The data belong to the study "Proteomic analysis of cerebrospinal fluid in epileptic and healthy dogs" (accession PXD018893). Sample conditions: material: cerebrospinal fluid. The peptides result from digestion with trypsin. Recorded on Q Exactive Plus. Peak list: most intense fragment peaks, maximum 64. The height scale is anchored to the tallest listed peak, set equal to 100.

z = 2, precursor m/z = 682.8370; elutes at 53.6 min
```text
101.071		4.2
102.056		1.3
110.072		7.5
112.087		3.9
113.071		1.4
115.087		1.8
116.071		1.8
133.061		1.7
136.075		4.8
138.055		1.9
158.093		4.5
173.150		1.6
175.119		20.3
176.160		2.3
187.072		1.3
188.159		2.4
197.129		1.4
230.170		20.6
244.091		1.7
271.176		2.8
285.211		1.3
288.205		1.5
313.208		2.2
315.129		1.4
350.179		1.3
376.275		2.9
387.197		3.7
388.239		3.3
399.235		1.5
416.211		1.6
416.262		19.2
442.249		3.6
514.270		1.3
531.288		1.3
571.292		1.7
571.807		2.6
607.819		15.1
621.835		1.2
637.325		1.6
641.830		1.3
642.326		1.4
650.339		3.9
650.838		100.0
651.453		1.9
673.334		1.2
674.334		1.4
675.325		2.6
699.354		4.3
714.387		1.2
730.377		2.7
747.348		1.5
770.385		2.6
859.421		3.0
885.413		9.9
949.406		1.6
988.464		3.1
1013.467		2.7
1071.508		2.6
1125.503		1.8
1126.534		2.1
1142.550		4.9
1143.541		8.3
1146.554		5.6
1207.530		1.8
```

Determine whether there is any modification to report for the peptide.
Yes. What should be reported: a TMT 6/10/11-plex tag on the N-terminus and oxidation on M1.

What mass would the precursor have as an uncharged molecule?
The neutral mass is 1363.659 Da, from (m/z − 1.00728) × 2.

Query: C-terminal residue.
It is arginine (R).

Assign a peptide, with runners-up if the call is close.
(+229.16)-M(+15.99)EEQADQIR (0.99)

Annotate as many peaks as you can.
101.071: imm(Q), 102.056: imm(E), 112.087: imm(R-NH3), 158.093: y1-NH3, 175.119: y1, 230.170: tag ion, 271.176: y2-NH3, 288.205: y2, 399.235: y3-NH3, 416.262: y3, 442.249: b2-CH4SO, 514.270: y4-NH3, 531.288: y4, 571.292: b3-CH4SO, 650.838: p-CH4SO++, 674.334: p-NH3++, 730.377: y6, 770.385: b5-CH4SO, 859.421: y7, 885.413: b6-CH4SO, 949.406: b6, 988.464: y8, 1013.467: b7-CH4SO